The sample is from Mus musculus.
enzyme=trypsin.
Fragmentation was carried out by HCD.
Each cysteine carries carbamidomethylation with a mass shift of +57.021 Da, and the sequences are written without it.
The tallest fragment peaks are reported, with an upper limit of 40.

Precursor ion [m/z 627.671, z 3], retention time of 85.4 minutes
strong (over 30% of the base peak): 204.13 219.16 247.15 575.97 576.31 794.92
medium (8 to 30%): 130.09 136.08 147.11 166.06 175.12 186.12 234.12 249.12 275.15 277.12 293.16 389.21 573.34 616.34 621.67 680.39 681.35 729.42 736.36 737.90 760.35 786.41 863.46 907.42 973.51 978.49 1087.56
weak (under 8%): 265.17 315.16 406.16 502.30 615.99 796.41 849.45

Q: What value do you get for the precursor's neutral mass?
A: A neutral mass of 1879.991 Da follows from (m/z − 1.00728) × 3.

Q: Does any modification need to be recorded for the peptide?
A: Yes, list acetylation on the N-terminus.

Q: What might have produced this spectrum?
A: [Acetyl]-IHNDVDRFLINLGQGK
Reliability: probable

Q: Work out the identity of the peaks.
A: 130.09: y1-NH3 | 147.11: y1 | 186.12: y2-H2O | 204.13: y2 | 265.17: a2 | 275.15: b2-H2O | 293.16: b2 | 315.16: y3-NH3 | 389.21: y4 | 502.30: y5 | 573.34: y10(2+) | 575.97: y15(3+) | 576.31: y15(3+) iso1 | 616.34: y6 | 621.67: prec-H2O(3+) | 680.39: y12(2+) | 681.35: b11-H2O(2+) | 729.42: y7 | 737.90: y13(2+) | 786.41: y14-NH3(2+) | 794.92: y14(2+) | 863.46: y15(2+)